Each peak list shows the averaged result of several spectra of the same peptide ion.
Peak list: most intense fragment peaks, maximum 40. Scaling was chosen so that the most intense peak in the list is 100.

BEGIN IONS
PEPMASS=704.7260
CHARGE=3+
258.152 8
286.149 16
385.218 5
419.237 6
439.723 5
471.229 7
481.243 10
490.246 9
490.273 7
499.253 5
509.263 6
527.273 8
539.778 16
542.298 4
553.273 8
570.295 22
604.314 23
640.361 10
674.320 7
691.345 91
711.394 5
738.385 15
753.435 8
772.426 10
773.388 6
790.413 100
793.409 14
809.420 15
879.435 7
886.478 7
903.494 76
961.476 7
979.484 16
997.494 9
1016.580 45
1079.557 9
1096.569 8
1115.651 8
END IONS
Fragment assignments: y3 +IMR (419.237) | y4 +A (490.273) | y5 +N (604.314) | y6 +S (691.345) | y7 +V (790.413) | y8 +L (903.494) | y9 +I (1016.580) | y10 +V (1115.651) | b2 +VW (286.149) | b3 +V (385.218) | b4 +N (499.253) | b5 +A (570.295) | b7 +PA (738.385) | b8 +A (809.420) | b10 +ST (997.494) | b11 +V (1096.569) | y6-NH3 (674.320) | y7-NH3 (773.388) | b4-H2O (481.243) | b5-NH3 (553.273) | b10-H2O (979.484) | a5 (542.298) | WVNA internal (471.229) | PAASTV internal (527.273)
Interpretation: VWVNAPAASTVILVSNAIMR
How sure: 0.99
Mods: none
Bonds covered: 14 of 19
Residues whose order the peaks leave open: V1-W2, P6-A7, S9-T10, I18-R20

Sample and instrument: Material from Zea mays was analysed. Ion dissociation was performed by CID.